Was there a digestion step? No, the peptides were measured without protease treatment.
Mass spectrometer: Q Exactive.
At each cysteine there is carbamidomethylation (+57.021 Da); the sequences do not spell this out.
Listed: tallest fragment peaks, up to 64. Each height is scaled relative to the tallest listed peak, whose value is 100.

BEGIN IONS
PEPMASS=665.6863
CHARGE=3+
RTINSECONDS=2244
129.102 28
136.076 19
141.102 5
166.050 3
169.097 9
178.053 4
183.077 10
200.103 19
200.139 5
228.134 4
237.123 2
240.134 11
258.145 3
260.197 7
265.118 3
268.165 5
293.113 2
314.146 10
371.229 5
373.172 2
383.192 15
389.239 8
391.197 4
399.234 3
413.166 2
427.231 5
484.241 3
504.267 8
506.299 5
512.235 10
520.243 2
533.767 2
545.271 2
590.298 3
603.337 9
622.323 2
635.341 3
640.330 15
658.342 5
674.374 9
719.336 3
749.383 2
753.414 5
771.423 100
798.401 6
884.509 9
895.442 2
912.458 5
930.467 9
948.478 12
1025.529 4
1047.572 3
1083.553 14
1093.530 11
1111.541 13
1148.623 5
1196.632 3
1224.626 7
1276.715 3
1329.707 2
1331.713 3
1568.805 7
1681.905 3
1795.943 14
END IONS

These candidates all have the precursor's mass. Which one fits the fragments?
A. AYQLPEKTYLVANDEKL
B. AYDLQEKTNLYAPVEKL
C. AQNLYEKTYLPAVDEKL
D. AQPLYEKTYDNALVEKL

C.

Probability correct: 99%
Peaks accounted for: 260.197 [y_2]; 389.239 [y_3]; 504.267 [y_4]; 603.337 [y_5]; 674.374 [y_6]; 771.423 [y_7]; 884.509 [y_8]; 1047.572 [y_9]; 1148.623 [y_10]; 1276.715 [y_11]; 1681.905 [y_14]; 1795.943 [y_15]; 200.103 [b_2]; 314.146 [b_3]; 427.231 [b_4]; 590.298 [b_5]; 719.336 [b_6]; 948.478 [b_8]; 1111.541 [b_9]; 1224.626 [b_10]; 371.229 [y_3-H2O]; 753.414 [y_7-H2O]; 183.077 [b_2-NH3]; 930.467 [b_8-H2O]; 1093.530 [b_9-H2O]; 399.234 [a_4]; 1083.553 [a_9]; 1196.632 [a_10]; 141.102 [int PA-CO]; 169.097 [int PA]; 200.139 [int NL-CO]; 228.134 [int NL]; 237.123 [int TY-CO]; 240.134 [int EK-H2O]; 258.145 [int EK]; 265.118 [int TY]; 268.165 [int PAV]; 293.113 [int YE]; 373.172 [int DEK]; 383.192 [int PAVD]; 391.197 [int NLY]; 506.299 [int KTYL]; 512.235 [int PAVDE]; 520.243 [int NLYE]; 640.330 [int PAVDEK]; 136.076 [imm(Y)]